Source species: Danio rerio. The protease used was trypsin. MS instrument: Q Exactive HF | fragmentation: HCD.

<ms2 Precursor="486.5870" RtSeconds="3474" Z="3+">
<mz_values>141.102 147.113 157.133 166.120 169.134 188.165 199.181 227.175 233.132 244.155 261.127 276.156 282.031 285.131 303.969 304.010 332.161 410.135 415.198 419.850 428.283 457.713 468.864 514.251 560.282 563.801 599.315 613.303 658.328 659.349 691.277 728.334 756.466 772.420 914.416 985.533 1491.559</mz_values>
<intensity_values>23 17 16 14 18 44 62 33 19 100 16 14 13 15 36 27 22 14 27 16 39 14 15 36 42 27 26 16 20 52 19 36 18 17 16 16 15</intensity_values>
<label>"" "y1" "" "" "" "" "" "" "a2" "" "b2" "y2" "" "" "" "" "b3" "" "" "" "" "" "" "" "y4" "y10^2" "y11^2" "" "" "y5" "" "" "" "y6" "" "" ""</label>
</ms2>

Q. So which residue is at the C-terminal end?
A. Lysine (K)

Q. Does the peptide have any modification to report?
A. Yes. To report: oxidation on M1.

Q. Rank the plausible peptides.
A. M(+15.99)IAPEGALVFHEK, 99%